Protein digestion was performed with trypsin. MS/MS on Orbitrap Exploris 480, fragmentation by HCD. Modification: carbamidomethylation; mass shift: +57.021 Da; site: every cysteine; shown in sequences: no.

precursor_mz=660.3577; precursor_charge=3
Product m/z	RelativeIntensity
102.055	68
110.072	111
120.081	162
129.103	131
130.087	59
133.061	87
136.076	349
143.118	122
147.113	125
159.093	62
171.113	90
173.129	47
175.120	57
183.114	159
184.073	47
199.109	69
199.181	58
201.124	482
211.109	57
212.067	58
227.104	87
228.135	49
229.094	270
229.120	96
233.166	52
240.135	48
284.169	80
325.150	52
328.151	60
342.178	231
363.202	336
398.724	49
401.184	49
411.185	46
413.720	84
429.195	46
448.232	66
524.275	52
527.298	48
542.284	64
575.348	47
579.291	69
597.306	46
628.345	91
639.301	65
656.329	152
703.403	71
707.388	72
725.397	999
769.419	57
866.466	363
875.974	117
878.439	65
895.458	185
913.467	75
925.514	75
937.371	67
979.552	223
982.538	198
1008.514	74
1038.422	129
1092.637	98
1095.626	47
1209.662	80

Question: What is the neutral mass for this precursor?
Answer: Neutral mass = 3 × (m/z − 1.00728) = 1978.051 Da.

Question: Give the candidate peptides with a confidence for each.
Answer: EVPETTINLGSIPTGSVHK
How sure: secure

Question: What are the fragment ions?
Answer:
  725.397 y7
  201.124 a2
  363.202 y7²⁺
  982.538 y10
  656.329 internal PETTIN
  129.103 y1-H2O
  147.113 y1
  143.118 internal LG-CO
  875.974 y17²⁺
  110.072 Imm-H
  229.120 b2
  628.345 y6
  171.113 internal LG
  227.104 internal PE
  284.169 y2
  1209.662 y12
  925.514 y9
  707.388 y7-H2O
  703.403 y14-H2O²⁺
  579.291 internal PTGSVH
  199.109 internal PT
  102.055 a1
  639.301 b6-H2O
  542.284 internal PETTI
  328.151 internal PET
  130.087 y1-NH3
  211.109 b2-H2O
  228.135 internal IN
  527.298 y5
  1095.626 y11

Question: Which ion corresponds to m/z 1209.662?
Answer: The ion y12 gives the peak at m/z 1209.662; it corresponds to the last 12 residues (NLGSIPTGSVHK), charge 1+.

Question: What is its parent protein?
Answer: Xin actin-binding repeat-containing protein 1 (Xirp1, O70373), residues 713 to 731.